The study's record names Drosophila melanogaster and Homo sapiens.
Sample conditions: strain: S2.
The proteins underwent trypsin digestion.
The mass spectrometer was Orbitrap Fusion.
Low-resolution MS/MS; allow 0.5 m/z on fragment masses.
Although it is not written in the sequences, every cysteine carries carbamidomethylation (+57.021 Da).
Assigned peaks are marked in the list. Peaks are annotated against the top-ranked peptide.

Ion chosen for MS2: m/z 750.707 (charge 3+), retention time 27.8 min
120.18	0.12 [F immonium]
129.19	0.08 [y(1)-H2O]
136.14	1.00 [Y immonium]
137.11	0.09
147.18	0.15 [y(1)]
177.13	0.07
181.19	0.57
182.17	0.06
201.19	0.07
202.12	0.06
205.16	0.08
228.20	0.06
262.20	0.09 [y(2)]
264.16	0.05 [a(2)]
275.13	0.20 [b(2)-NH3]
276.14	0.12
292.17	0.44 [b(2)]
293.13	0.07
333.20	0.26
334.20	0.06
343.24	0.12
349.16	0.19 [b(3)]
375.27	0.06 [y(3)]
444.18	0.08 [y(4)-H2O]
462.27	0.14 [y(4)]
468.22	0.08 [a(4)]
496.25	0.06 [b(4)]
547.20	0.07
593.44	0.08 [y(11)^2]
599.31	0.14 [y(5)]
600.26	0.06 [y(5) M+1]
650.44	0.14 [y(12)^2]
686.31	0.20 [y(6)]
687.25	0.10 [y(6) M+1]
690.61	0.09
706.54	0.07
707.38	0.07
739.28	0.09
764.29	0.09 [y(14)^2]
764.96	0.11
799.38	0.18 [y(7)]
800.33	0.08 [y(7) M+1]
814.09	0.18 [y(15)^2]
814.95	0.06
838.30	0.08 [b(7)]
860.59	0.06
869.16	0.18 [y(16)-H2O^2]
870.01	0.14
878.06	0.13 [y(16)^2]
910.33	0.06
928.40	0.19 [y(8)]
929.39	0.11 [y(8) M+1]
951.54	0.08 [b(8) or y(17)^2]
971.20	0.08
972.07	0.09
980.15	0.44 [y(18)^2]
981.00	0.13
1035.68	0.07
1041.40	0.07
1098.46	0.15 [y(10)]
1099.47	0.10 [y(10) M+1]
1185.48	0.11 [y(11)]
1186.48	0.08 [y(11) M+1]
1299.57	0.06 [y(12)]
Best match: YQGFQVDINSGLELSHSLDK (99%)
Formula: C99H152N26O34; Calculated monoisotopic mass: 2249.0964 Da